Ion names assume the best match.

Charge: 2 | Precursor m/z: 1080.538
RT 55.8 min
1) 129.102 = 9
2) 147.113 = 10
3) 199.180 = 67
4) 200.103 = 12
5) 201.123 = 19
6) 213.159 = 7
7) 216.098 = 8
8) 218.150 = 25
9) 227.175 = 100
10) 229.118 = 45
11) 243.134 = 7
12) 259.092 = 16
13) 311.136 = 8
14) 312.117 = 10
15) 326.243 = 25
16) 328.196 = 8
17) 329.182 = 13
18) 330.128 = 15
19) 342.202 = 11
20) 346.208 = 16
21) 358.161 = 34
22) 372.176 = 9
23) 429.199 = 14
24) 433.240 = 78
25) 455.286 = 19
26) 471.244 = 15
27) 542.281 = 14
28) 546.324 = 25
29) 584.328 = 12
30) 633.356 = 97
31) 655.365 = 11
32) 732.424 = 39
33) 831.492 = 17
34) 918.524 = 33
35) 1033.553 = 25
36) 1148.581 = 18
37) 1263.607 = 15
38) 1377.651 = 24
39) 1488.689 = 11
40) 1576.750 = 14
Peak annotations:
  129.102 y1-H2O
  147.113 y1
  199.180 a2
  200.103 int. AQ
  201.123 y2-NH3
  213.159 int. IV
  216.098 int. SQ
  218.150 y2
  227.175 b2
  229.118 int. VE
  259.092 int. EE
  312.117 int. EEA-H2O
  326.243 b3
  328.196 y3-H2O
  329.182 y3-NH3
  330.128 int. EEA
  342.202 int. IVE
  346.208 y3
  358.161 int. VEE
  429.199 int. VEEA
  433.240 y4
  455.286 b4
  471.244 int. IVEE
  546.324 y5
  584.328 b5
  633.356 y6
  655.365 b6
  732.424 y7
  831.492 y8
  918.524 y9
  1033.553 y10
  1148.581 y11
  1263.607 y12
  1377.651 y13
  1488.689 y14-NH3
  1576.750 y15
Rank 1: LIVEEAQNDDN(deam)SVVSLSQAK (very strong)
Molecular formula: C90H150N24O37; Calculated mass: 2159.0594 Da; Matched intensity: 96%; Backbone bonds with an ion: 18 of 19; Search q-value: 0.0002

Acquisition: The sample comes from Drosophila melanogaster. The protein sample was treated with trypsin for digestion. Fragmentation by HCD; spectra measured on Q Exactive.